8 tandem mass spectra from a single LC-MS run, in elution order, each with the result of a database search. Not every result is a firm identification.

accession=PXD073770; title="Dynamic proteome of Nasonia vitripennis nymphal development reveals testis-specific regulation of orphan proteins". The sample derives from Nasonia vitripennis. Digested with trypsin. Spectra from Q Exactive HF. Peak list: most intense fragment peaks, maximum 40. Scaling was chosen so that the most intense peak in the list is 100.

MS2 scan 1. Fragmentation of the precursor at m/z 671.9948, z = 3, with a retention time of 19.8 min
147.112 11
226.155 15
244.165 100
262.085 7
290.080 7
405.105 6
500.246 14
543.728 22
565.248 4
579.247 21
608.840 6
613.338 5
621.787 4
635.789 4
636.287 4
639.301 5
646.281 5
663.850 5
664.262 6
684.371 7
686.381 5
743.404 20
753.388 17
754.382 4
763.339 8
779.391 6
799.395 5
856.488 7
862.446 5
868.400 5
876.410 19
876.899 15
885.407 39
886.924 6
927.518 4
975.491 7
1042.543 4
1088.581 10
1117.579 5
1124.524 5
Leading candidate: C(+57.02)EDKLTSHDALGGAAKDPK at M+1 99%
Backbone bonds with an ion: 10 of 18
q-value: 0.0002
Peak assignments: 244.165: y2; 885.407: b17++; 543.728: b9++; 579.247: b10++; 743.404: y8; 876.410: b17-H2O++; 226.155: y2-H2O; 876.899: b17-NH3++; 147.112: y1; 290.080: b2; 262.085: a2; 856.488: y9; 405.105: b3; 686.381: y7; 646.281: b5; 862.446: y17++; 1042.543: y11; 927.518: y10; 636.287: b11++ 13C; 635.789: b11++

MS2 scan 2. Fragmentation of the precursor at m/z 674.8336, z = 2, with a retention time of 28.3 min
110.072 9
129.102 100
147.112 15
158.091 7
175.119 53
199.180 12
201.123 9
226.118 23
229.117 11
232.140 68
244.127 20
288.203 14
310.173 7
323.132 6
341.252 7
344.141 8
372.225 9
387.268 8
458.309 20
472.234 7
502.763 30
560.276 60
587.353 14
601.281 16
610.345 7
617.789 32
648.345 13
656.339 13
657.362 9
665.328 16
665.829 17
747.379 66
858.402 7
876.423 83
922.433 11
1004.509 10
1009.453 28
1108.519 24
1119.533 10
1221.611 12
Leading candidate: LDDKEC(+57.02)EAVIR at M+1 99%
Backbone bonds with an ion: 10 of 10
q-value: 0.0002
Peak assignments: 876.423: y7; 747.379: y6; 560.276: y9++; 175.119: y1; 617.789: y10++; 502.763: y8++; 244.127: internal-DK; 458.309: y4; 665.829: parent-H2O++ 13C; 601.281: b5; 665.328: parent-H2O++; 288.203: y2; 587.353: y5; 229.117: b2; 1119.533: y9; 1004.509: y8; 201.123: a2; 387.268: y3; 344.141: b3; 158.091: y1-NH3; 472.234: b4

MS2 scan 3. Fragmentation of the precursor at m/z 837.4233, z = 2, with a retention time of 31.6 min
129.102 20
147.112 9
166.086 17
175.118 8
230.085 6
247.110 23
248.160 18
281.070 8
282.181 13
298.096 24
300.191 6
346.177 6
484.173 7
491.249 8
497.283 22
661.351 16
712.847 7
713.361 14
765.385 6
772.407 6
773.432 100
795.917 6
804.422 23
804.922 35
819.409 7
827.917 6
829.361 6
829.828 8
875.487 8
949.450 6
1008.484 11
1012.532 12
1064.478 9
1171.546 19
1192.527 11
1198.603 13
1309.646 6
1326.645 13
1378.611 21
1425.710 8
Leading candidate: VM(+15.99)VQGEHTIGLNETK at M+2 99%
Backbone bonds with an ion: 9 of 14
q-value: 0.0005
Peak assignments: 804.922: parent-CH4SO++ 13C; 247.110: b2; 804.422: parent-CH4SO++; 129.102: y1-H2O; 248.160: y2; 661.351: y6; 713.361: y13++; 1326.645: y12; 282.181: b3-CH4SO; 1198.603: y11; 1012.532: y9; 147.112: y1; 1425.710: y13; 875.487: y8; 491.249: y4; 712.847: b13++; 346.177: b3; 1309.646: y12-NH3; 827.917: parent-NH3++

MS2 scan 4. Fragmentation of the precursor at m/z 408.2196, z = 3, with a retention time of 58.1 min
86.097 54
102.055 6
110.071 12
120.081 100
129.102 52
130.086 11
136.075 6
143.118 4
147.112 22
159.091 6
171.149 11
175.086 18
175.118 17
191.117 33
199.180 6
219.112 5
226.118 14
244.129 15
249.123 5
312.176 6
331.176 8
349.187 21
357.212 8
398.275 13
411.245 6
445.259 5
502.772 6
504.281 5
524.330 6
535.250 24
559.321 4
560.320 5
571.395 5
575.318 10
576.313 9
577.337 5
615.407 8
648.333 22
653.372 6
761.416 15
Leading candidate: AFDKIIGEW(+15.99)K 90%
Mass error: -2.0 ppm
Backbone bonds with an ion: 7 of 9
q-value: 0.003
Peak assignments: 120.081: immonium F; 86.097: immonium L/I; 129.102: y1-H2O; 191.117: a2; 535.250: y4; 648.333: y5; 147.112: y1; 349.187: y2; 244.129: internal-DK; 761.416: y6; 130.086: y1-NH3; 575.318: b5; 357.212: internal-DKI; 331.176: y2-H2O; 502.772: y8++; 159.091: immonium W; 102.055: immonium E; 445.259: y7++; 504.281: internal-FDKI; 219.112: b2

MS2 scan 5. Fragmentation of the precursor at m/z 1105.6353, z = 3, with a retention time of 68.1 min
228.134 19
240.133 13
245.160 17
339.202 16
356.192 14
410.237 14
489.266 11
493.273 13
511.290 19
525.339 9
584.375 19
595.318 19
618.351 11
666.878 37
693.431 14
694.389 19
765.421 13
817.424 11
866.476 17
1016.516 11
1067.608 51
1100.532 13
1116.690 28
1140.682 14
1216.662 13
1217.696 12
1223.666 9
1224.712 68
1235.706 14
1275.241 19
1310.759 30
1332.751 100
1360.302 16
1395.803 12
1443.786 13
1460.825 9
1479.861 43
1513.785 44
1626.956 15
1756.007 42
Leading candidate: GVAQPAAVATPAPVVTKPVVQPPAPPTSTPAVLGK at M+1 90%
Backbone bonds with an ion: 14 of 34
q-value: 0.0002
Peak assignments: 1332.751: y14; 1224.712: y25++; 1067.608: y11; 1479.861: y31++; 1756.007: y18; 666.878: y14++; 1310.759: y27++; 694.389: b8; 228.134: b3; 511.290: internal-PAAVAT; 1275.241: y26++; 595.318: b7; 584.375: y6; 866.476: b10; 339.202: internal-PAAV; 1360.302: y28++; 1140.682: y23++; 410.237: internal-PAAVA; 1235.706: y13; 356.192: b4; 240.133: internal-PAA; 1443.786: y15-NH3; 765.421: b9; 1217.696: y13-H2O; 1395.803: y29++; 618.351: y13++; 1460.825: y15; 525.339: internal-PVVTK

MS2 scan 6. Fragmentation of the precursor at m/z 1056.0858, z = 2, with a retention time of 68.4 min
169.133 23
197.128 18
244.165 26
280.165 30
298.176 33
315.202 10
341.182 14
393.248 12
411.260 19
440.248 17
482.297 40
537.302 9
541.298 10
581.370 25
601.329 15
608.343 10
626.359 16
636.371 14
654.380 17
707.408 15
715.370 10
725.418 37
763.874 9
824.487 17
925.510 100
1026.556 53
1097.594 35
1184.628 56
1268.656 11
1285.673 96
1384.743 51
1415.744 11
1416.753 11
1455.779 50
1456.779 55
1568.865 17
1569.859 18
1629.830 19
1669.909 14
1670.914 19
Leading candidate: SGVPVTLAVTSATPLNGQTAPK at M+2 99%
Backbone bonds with an ion: 14 of 21
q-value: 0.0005
Peak assignments: 925.510: y9; 1285.673: y13; 1184.628: y12; 1456.779: y15 13C; 1026.556: y10; 1384.743: y14; 1455.779: y15; 482.297: internal-PVTLA; 725.418: b8; 1097.594: y11; 298.176: y3-NH3; 244.165: y2; 169.133: internal-VP-CO; 411.260: internal-PVTL; 1670.914: y17 13C; 1569.859: y16 13C; 197.128: internal-VP; 824.487: b9; 654.380: b7; 440.248: b5; 1568.865: y16; 707.408: b8-H2O; 601.329: y6; 636.371: b7-H2O; 1669.909: y17; 341.182: b4; 1268.656: y13-NH3; 715.370: y7; 315.202: y3; 541.298: b6

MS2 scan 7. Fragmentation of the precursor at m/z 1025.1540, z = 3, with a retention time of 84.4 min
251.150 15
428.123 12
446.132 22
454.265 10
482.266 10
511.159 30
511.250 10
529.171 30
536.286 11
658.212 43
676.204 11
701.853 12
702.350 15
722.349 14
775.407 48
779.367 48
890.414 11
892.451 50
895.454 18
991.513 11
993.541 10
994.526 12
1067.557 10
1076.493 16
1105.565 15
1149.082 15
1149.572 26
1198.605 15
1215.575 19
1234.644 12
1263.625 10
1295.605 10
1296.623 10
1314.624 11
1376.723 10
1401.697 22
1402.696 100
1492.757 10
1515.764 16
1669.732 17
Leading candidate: LPDGVMPALVHGATVM(+15.99)DFQWDPFNNQR at M+2 55% or another sequence or form 45%
Peak assignments: 1076.493: y8; 890.414: y7; 482.266: b5; 454.265: a5; 993.541: b10; 1295.605: y22++

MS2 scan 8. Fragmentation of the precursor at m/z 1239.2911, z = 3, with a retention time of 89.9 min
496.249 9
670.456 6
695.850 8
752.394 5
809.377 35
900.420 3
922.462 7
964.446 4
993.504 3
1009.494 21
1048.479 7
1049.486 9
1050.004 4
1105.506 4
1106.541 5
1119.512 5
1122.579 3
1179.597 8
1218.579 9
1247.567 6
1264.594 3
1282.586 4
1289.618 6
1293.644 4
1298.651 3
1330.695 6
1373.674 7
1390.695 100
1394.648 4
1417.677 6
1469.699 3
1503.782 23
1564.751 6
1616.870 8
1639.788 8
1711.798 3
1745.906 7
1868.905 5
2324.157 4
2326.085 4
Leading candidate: GLPFGC(+57.02)SKEEIAQFFSGLEILPNGISLPTDYTGR at M+2 99%
Backbone bonds with an ion: 17 of 33
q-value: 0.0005
Peak assignments: 1390.695: y13; 809.377: y7; 1503.782: y14; 1009.494: y9; 496.249: y4; 1218.579: b11; 1616.870: y15; 1179.597: y11; 695.850: y13++; 922.462: y8; 1373.674: y13-NH3; 1745.906: y16; 1417.677: b13; 1289.618: b12; 1564.751: b14; 752.394: y14++; 1105.506: b10; 1293.644: y12; 2324.157: b21; 1122.579: y10; 993.504: y19-NH3++; 1711.798: b15